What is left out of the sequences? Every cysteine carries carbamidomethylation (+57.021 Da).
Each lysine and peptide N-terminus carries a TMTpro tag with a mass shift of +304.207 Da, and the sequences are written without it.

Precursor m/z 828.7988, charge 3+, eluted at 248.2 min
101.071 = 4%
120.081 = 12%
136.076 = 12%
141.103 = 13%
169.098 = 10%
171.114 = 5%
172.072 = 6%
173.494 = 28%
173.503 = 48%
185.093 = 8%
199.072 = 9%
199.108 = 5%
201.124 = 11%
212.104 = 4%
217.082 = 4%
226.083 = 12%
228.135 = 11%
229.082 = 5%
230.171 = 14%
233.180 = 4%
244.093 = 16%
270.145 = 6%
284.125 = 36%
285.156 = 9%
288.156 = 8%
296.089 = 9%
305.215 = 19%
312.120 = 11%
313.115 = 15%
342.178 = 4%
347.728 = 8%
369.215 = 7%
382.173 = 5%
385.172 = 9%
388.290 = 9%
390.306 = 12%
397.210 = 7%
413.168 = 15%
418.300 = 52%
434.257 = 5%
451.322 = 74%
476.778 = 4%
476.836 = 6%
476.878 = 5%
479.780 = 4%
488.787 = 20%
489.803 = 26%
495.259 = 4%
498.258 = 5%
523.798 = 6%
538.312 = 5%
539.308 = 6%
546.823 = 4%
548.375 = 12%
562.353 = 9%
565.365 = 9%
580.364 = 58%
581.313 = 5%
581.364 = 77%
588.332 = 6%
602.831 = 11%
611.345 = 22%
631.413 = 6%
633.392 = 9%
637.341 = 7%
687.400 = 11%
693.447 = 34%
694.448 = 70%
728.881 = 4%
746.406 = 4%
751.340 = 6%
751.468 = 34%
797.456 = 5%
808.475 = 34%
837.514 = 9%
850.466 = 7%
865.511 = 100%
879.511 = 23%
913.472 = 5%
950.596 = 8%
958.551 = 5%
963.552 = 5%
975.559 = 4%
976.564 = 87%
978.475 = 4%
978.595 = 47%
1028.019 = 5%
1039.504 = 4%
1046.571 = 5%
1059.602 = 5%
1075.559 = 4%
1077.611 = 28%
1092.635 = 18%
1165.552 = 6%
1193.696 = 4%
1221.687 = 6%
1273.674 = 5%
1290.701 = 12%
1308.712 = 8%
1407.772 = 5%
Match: LYIGNLNESVTPADLEK (99%)
PTMs: only the fixed ones
Formula: C99[13C]14H184N22[15N]4O35
Monoisotopic mass: 2483.3769 Da
Mass error: -0.9 ppm
Intensity explained: 71%
Bond coverage: 16 of 16
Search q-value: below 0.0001
Taxon: Mus musculus
Order not shown by the fragments: none
Peak annotations:
immonium Y	136.076
internal PA-28	141.103
internal PA	169.098
internal IG	171.114
internal GN	172.072
internal ES-18	199.072
internal TP	199.108
internal VT	201.124
internal ES	217.082
internal NE-18	226.083
internal NL	228.135
internal NE	244.093
internal TPA	270.145
internal PAD	284.125
internal IGN	285.156
internal SVT	288.156
cleaved tag	305.215
internal NLN	342.178
internal VTPA	369.215
internal TPAD	385.172
a1	390.306
internal PADL	397.210
b1	418.300
y1	451.322
y6-18^2+	479.780
y6^2+	488.787
y7^2+	539.308
y2-18	562.353
y2	580.364
b2	581.364
y3	693.447
b3	694.448
b4	751.468
y4	808.475
a5	837.514
b5	865.511
y5	879.511
a6	950.596
y6-18	958.551
y6	976.564
b6	978.595
y7-18	1059.602
y7	1077.611
b7	1092.635
b8	1221.687
b9-18	1290.701
b9	1308.712
b10	1407.772

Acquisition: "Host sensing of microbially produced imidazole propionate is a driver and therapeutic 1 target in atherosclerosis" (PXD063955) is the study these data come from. The biological material was derived from Mus musculus. The peptides come from proteins digested with trypsin. The measurements used Orbitrap Fusion as the mass spectrometer and HCD for fragmentation.